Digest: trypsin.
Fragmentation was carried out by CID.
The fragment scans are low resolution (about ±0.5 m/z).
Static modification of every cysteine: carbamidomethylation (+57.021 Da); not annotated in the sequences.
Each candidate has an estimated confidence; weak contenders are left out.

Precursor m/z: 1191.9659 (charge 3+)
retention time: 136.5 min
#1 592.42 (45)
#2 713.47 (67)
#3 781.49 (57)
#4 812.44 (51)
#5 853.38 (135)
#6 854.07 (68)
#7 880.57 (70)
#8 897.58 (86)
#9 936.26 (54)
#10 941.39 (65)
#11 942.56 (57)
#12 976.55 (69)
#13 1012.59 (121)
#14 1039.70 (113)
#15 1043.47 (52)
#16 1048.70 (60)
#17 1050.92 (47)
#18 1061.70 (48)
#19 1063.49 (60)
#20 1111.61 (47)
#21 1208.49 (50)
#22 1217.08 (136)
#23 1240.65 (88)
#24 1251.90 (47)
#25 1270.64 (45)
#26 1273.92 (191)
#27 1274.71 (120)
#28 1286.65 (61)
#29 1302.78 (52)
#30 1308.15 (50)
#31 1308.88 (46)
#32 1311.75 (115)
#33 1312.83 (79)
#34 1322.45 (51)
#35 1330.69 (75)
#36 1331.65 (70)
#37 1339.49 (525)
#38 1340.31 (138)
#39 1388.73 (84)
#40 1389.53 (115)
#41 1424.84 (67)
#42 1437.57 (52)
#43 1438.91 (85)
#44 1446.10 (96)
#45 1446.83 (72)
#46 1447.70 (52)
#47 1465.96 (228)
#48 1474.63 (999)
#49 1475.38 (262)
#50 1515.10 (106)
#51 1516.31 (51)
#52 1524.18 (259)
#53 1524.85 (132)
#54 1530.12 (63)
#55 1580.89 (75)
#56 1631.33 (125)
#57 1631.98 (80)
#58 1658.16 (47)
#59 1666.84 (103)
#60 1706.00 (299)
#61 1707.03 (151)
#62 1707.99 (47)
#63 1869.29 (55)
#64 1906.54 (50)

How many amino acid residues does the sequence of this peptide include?
Number of residues: 35.

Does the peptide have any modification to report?
No, there is none to report.

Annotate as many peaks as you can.
  713.47 y6
  812.44 y7 +V
  1012.59 y9 +AE
  1240.65 y11 +LD
  1311.75 y12 +A
  1424.84 y13 +L
  1706.00 y16 +PAL
  853.38 y16^2+
  1039.70 y20^2+
  1217.08 y24^2+
  1273.92 y25^2+ +N
  1339.49 y26^2+ +M
  1388.73 y27^2+ +V
  1446.10 y28^2+ +N
  1474.63 y29^2+ +G
  1524.18 y30^2+ +V
  1631.33 y32^2+ +TL
  1666.84 y33^2+ +A
  897.58 b9
  1286.65 b13
  781.49 b8-NH3
  880.57 b9-NH3
  1312.83 y12 isotope
  1707.03 y16 isotope

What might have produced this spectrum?
NQATLVGNVMNGSPIGDSIPALLALDAEVHLQSTK, 99%

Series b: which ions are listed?
b9 and b13.

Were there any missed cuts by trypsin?
No missed sites.

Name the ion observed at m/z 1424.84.
m/z 1424.84 is identified as y13, representing the last 13 residues (LALDAEVHLQSTK), charge 1+.

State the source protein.
Xanthine dehydrogenase (xdhA, Q6MJY3, Bdellovibrio bacteriovorus), residues 304 to 338.